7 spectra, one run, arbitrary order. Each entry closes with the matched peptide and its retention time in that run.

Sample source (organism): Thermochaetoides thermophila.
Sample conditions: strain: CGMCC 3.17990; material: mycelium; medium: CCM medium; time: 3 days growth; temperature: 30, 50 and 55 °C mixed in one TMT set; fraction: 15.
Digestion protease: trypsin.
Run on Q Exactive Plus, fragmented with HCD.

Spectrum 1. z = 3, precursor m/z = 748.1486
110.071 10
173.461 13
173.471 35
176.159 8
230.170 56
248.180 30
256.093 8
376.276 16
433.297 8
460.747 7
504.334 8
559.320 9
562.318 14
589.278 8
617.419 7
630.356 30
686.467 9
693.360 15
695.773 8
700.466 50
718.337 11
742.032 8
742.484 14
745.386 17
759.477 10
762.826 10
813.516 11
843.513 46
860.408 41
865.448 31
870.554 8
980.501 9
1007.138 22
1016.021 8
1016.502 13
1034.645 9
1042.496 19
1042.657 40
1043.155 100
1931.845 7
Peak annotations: tag ion 230.170, b6++ 700.466, y6+ 843.513, b5+ 1042.657, y1+ 376.276, y10++ 742.484, b8++ 813.516, b2+ 759.477, y3+ 504.334, y2+ 433.297, y4+ 617.419
Best match: (+229.16)-K(+229.16)D(+57.02)VALK(+229.16)PELAGK(+229.16), probability 0.90
Recorded at 17.3 min

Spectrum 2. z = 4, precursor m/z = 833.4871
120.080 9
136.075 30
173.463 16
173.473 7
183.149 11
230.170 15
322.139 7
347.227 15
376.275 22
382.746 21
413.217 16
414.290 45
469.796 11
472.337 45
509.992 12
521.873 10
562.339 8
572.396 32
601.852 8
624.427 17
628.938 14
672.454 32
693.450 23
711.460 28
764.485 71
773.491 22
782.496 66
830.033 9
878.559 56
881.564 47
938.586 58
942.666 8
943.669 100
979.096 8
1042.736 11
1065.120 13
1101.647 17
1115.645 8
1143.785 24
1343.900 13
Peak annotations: y4+ 943.669, b6-H2O+ 764.485, b6+ 782.496, b8+ 938.586, y11++ 878.559, b7+ 881.564, b2+ 414.290, y4++ 472.337, y6++ 572.396, y8++ 672.454, immonium Y 136.075, b5+ 711.460, y6+ 1143.785, b5-H2O+ 693.450, y9++ 773.491, y1+ 376.275, b4+ 624.427, b9+ 1101.647, int PLW(+15.99) 413.217, tag ion 230.170, y7++ 628.938, y8+ 1343.900, y15++ 1065.120, y5+ 1042.736, y5++ 521.873, y10++ 830.033, y16++ 1115.645, y13++ 979.096, int GYT 322.139
Best match: (+229.16)-AIPLSAVGYTGDSNPLW(+15.99)SITVPLK(+229.16)K(+229.16), probability 0.90
Recorded at 32.5 min

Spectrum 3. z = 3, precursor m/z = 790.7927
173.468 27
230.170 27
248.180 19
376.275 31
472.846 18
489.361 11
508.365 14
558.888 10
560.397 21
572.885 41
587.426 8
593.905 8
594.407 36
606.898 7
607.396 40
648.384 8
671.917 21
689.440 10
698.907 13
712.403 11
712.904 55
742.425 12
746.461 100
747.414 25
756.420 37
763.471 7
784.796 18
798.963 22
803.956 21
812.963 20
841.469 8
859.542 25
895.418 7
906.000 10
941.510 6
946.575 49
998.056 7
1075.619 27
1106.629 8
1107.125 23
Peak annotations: y5+ 746.461, b6++ 712.904, y7+ 946.575, b4++ 572.885, b7++ 756.420, y1+ 376.275, tag ion 230.170, y8+ 1075.619, y6+ 859.542, b7-H2O++ 747.414, y3+ 560.397, b8-H2O++ 803.956, b8++ 812.963, b2++ 472.846, parent-H2O+++ 784.796, b3++ 508.365, y2+ 489.361, y4+ 689.440, b10++ 906.000, b1+ 587.426, b9++ 841.469, b5++ 648.384, b12++ 998.056, b11++ 941.510
Best match: (+229.16)-K(+229.16)K(+229.16)AEC(+47.98)ESIGEAIK(+229.16), probability 0.90
Recorded at 16.9 min

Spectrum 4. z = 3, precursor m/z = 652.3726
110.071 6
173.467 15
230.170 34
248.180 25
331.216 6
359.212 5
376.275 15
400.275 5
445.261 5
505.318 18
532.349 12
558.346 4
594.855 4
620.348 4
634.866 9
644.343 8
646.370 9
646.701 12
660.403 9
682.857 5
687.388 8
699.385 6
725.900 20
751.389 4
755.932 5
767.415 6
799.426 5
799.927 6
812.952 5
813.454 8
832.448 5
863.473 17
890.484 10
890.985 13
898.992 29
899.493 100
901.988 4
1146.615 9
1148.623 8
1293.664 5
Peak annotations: tag ion 230.170, b9++ 725.900, y2+ 505.318, y1+ 376.275, parent-NH3+++ 646.701, y7++ 634.866, parent-H2O+++ 646.370, y10++ 13C 813.454, b4+ 687.388, y4+ 767.415, y8++ 699.385, b1+ 331.216, y10++ 812.952, b2+ 445.261, y9++ 755.932, b7++ 594.855, b3+ 558.346, y3+ 620.348
Best match: (+229.16)-TNIESGK(+229.16)FDEK(+229.16), probability 0.99
Recorded at 16.5 min

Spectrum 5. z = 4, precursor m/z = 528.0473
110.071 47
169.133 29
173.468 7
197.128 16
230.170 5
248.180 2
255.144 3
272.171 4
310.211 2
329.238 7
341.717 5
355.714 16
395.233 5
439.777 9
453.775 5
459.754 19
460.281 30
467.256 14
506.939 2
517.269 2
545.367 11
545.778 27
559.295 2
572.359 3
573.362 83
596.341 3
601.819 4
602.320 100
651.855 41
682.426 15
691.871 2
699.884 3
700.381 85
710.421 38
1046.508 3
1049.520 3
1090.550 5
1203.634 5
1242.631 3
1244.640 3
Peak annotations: y8++ 602.320, y10++ 700.381, b3+ 573.362, immonium H 110.071, y9++ 651.855, b4+ 710.421, b2+ 460.281, int PV-CO 169.133, y7++ 545.778, y5++ 459.754, int PV 197.128, b4++ 355.714, a4+ 682.426, y10+++ 467.256, a3+ 545.367, b1+ 329.238, tag ion 230.170, y8+ 1203.634, y4++ 395.233, y7+ 1090.550, b6++ 453.775, y2+ 272.171, b9++ 596.341, y2-NH3+ 255.144, y10-NH3++ 691.871, y6++ 517.269, int PVL 310.211
Best match: (+229.16)-VMLHPVLGDEC(+57.02)K(+229.16)PR, probability 0.99
Recorded at 17.6 min

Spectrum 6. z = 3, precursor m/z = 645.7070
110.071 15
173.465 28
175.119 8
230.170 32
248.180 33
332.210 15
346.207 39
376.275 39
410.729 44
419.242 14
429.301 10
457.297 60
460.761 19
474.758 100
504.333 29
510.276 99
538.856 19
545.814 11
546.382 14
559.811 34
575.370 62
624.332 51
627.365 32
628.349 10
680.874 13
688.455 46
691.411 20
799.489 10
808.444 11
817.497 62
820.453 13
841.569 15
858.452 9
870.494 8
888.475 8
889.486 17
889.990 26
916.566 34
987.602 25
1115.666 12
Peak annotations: b7++ 474.758, b8++ 510.276, y3+ 575.370, y5+ 817.497, b3+ 457.297, b10++ 624.332, y4+ 688.455, b6++ 410.729, b5++ 346.207, y1+ 376.275, y6+ 916.566, b9++ 559.811, tag ion 230.170, y2+ 504.333, y7+ 987.602, b5+ 691.411, immonium H 110.071, b11++ 680.874, b6+ 820.453, y8+ 1115.666, a3+ 429.301, y5-H2O+ 799.489
Best match: (+229.16)-AGVPHEQAVELAQK(+229.16), probability 0.99
Recorded at 15.6 min

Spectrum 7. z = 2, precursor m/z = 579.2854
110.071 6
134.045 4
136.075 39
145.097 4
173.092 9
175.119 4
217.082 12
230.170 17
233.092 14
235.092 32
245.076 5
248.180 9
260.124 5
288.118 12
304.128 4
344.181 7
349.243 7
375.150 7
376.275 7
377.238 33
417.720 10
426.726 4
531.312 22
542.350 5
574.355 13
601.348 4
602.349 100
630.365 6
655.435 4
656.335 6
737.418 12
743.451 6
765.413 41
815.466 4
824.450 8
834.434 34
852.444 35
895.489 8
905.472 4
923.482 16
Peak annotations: b4+ 602.349, b5+ 765.413, immonium Y 136.075, b6+ 852.444, b6-H2O+ 834.434, b1+ 377.238, y2+ 235.092, b3+ 531.312, tag ion 230.170, b7+ 923.482, a4+ 574.355, a5+ 737.418, y2-H2O+ 217.082, y3-H2O+ 288.118, int AT 173.092, a7+ 895.489, a6+ 824.450, a1+ 349.243, y4-H2O+ 375.150, int SAT 260.124, y1+ 134.045, b7-H2O+ 905.472, int AT-CO 145.097
Best match: (+229.16)-FPGAYSATD, probability 0.99
Recorded at 22.5 min